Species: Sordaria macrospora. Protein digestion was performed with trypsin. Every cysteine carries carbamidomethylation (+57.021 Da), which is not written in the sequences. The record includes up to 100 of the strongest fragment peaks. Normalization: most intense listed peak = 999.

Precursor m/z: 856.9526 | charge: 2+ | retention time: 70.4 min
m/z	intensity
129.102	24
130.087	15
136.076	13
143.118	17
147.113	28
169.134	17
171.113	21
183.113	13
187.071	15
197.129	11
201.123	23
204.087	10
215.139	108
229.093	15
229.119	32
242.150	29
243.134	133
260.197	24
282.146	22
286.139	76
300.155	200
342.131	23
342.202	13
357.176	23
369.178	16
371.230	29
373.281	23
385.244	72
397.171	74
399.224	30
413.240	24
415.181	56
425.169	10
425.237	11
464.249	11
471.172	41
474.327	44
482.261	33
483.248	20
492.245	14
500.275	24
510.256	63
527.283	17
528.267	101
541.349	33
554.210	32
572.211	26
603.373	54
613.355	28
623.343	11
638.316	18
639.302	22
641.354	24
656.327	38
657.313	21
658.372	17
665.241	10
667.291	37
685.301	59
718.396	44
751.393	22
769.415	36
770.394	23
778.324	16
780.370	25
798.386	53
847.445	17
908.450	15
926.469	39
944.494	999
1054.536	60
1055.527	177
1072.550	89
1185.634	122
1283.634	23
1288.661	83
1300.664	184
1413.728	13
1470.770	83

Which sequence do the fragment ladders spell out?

The 2+ precursor ion, m/z 856.9526, has neutral mass 1711.891 Da.

The y series goes from the C-terminus, and its starting value is water plus a proton (19.018):
y1 147.113: +128.095 = K
y2 260.197: +113.084 = L/I
y3 373.281: +113.084 = L/I
y4 474.327: +101.046 = T
y5 603.373: +129.046 = E
y6 718.396: +115.023 = D
y7 847.445: +129.049 = E
y8 944.494: +97.049 = P
y9 1072.550: +128.056 = Q
y10 1185.634: +113.084 = L/I
y11 1300.664: +115.030 = D
y13 1470.770: +170.106 = maybe A + V, or G + L/I; order not shown
From the last y ion to the intact peptide (MH+): 242.13 = maybe E + L/I, or K + N; order not shown

Stepping through the b ions from the N-terminus, beginning from a proton (1.007):
b2 243.134: +242.127 = maybe E + L/I, or K + N; order not shown
b3 300.155: +57.021 = G
b4 413.240: +113.085 = L/I
b5 528.267: +115.027 = D
b6 641.354: +113.087 = L/I
b7 769.415: +128.061 = Q

Putting the steps together: [242.127 Da]GLDLQPEDETLLK. This is not a full sequence. L is written for L/I.

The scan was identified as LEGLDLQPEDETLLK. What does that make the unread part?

Gap 242.127 -> LE (242.127)
Whole peptide: calculated 1711.888 Da, measured 1711.891.

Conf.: confident, 99%
Peak assignments: y8 at 944.49; b3 at 300.16; y11 at 1300.66; y9-NH3 at 1055.53; b2 at 243.13; y10 at 1185.63; a2 at 215.14; b5 at 528.27; y9 at 1072.55; y13 at 1470.77; internal GLD at 286.14; a4 at 385.24; b5-H2O at 510.26; y9-H2O at 1054.54; internal PEDETL at 685.30; internal EGLD at 415.18; y5 at 603.37; y4 at 474.33; y6 at 718.40; internal PEDE at 471.17; b7 at 769.42; internal LD at 229.12; internal GLDL at 399.22; internal LQ at 242.15; y1 at 147.11; a6 at 613.36; y2 at 260.20; b4 at 413.24; a5 at 500.28; y1-H2O at 129.10; b6 at 641.35; internal PED at 342.13; y3 at 373.28; y11-NH3 at 1283.63; internal DLQ at 357.18; internal LD-CO at 201.12; b7-H2O at 751.39; b3-H2O at 282.15; internal GL at 171.11; internal GL-CO at 143.12; y7 at 847.45; y1-NH3 at 130.09; internal EG at 187.07; internal LDL at 342.20; b6-H2O at 623.34